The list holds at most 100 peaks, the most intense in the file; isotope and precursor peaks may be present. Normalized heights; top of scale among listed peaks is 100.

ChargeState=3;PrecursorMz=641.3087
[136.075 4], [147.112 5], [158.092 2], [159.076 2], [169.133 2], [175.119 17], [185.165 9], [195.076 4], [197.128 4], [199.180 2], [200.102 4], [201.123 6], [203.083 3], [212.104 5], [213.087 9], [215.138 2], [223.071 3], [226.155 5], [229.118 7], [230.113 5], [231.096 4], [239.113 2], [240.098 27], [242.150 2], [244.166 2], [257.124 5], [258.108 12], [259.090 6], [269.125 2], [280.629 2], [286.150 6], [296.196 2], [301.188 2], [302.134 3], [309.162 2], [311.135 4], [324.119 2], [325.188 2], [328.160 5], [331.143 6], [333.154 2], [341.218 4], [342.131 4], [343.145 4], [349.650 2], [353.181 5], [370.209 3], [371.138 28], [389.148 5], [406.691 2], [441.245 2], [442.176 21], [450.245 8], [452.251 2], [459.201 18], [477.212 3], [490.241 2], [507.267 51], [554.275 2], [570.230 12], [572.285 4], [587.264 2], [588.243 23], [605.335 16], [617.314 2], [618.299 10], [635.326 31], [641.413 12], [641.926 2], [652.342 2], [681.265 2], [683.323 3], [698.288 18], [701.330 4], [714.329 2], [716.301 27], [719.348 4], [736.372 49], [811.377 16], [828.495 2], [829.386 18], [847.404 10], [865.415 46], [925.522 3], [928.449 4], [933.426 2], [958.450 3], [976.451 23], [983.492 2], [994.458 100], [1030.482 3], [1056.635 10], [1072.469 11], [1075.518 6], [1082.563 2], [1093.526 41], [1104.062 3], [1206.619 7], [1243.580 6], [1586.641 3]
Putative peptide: EQMAQQLVEETQGFQR (prob. 99%)
Calculated monoisotopic mass: 1920.9000 Da
Share of listed intensity explained: 78%
Bond coverage: 12 of 15
Source protein: Plectin (Plec, P30427)
Location: 2491-2506
Species: Rattus norvegicus
Neutral mass: 1920.904 Da
Annotation: y1-NH3+ = 158.092, y1+ = 175.119, internal AQ = 200.102, internal VE-CO = 201.123, internal MA = 203.083, internal ET-H2O = 213.087, internal VE = 229.118, a2+ = 230.113, internal ET = 231.096, b2-H2O+ = 240.098, internal QL = 242.150, internal QQ = 257.124, b2+ = 258.108, internal EE = 259.090, y2-NH3+ = 286.150, internal AQQ = 328.160, internal QMA = 331.143, internal QGF = 333.154, internal QLV = 341.218, internal QQL = 370.209, b3-H2O+ = 371.138, b3+ = 389.148, internal AQQL = 441.245, b4-H2O+ = 442.176, y3+ = 450.245, internal QMAQ = 459.201, y4-NH3+ = 490.241, y4+ = 507.267, b5-H2O+ = 570.230, b5+ = 588.243, y5-NH3+ = 618.299, y5+ = 635.326, b6-H2O+ = 698.288, b6+ = 716.301, y6-NH3+ = 719.348, y6+ = 736.372, b7-H2O+ = 811.377, b7+ = 829.386, y7-H2O+ = 847.404, y7+ = 865.415, b8+ = 928.449, y8-H2O+ = 976.451, y8+ = 994.458, y9-H2O+ = 1075.518, y9+ = 1093.526, y10+ = 1206.619

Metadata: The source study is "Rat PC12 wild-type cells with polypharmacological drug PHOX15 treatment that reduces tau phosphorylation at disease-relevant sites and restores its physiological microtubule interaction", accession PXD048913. This sample is of Rattus norvegicus origin. Enzyme used for proteolysis: trypsin. These spectra were measured on Q Exactive.